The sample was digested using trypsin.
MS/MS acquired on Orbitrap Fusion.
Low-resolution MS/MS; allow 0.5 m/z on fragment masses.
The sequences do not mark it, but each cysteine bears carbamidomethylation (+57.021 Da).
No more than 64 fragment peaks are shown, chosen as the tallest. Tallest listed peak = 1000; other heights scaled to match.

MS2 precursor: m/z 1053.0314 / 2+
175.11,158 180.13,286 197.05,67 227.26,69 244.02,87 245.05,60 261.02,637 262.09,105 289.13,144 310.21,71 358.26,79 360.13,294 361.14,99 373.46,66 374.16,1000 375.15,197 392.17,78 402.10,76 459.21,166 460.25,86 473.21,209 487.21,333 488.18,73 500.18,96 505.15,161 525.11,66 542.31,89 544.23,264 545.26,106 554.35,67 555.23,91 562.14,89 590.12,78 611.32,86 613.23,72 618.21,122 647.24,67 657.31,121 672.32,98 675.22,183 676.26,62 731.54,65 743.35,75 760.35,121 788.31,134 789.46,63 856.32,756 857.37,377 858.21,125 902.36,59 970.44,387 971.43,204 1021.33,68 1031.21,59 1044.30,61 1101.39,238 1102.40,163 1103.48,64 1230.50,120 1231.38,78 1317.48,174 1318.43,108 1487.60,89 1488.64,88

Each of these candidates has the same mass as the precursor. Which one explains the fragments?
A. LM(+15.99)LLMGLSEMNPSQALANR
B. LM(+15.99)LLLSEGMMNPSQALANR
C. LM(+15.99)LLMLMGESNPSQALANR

Candidate A, LM(+15.99)LLMGLSEMNPSQALANR. The b and y ion matches total 18 for A, 12 for B and 14 for C.

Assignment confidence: 0.98
Explained peaks:
175.11 → y1
289.13 → y2
360.13 → y3
473.21 → y4
544.23 → y5
672.32 → y6
856.32 → y8
970.44 → y9
1101.39 → y10
1230.50 → y11
1317.48 → y12
1487.60 → y14
261.02 → b2
374.16 → b3
487.21 → b4
618.21 → b5
675.22 → b6
788.31 → b7
542.31 → y10-H2O²⁺
657.31 → b6-H2O
459.21 → a4
590.12 → a5
647.24 → a6
760.35 → a7
361.14 → y3 M+1
375.15 → b3 M+1
488.18 → b4 M+1
545.26 → y5 M+1
676.26 → b6 M+1
789.46 → b7 M+1
857.37 → y8 M+1
971.43 → y9 M+1
1102.40 → y10 M+1
1231.38 → y11 M+1
1318.43 → y12 M+1
1488.64 → y14 M+1